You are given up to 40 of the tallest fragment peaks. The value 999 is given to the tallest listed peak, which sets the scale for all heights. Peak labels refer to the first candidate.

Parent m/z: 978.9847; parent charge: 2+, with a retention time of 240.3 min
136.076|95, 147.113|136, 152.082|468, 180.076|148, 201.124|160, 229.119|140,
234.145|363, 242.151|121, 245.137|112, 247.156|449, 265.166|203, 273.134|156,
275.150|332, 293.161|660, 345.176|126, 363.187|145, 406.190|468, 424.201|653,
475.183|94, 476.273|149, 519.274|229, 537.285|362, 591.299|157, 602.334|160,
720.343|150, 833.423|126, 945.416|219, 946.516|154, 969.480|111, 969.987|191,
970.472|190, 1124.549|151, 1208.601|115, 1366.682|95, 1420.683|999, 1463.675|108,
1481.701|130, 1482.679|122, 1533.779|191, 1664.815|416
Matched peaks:
m/z 147.113: y1
m/z 234.145: y2
m/z 363.187: y3
m/z 476.273: y4
m/z 591.299: y5
m/z 720.343: y6
m/z 833.423: y7
m/z 946.516: y8
m/z 1208.601: y10
m/z 1420.683: y12
m/z 1533.779: y13
m/z 1664.815: y14
m/z 180.076: b1
m/z 293.161: b2
m/z 424.201: b3
m/z 537.285: b4
m/z 1124.549: b9
m/z 1366.682: b11
m/z 1481.701: b12
m/z 345.176: y3-18
m/z 275.150: b2-18
m/z 406.190: b3-18
m/z 519.274: b4-18
m/z 1463.675: b12-18
m/z 152.082: a1
m/z 265.166: a2
m/z 969.987: prec-18^2
m/z 970.472: prec-17^2
m/z 201.124: internal DL-28
m/z 229.119: internal DL
m/z 475.183: internal PDFD
ID: (ac)-HLMLPDFDLLEDIESK - secure, 99%
Mods: acetylation on the N-terminus; Bonds covered: 13 of 15; Protein: X-ray repair cross-complementing protein 5 (XRCC5, P13010); Residues: 82-97; Species: Homo sapiens; Neutral mass: 1955.955 Da

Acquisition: Sample origin: Homo sapiens. The protease used was trypsin. Fragmentation was done with HCD.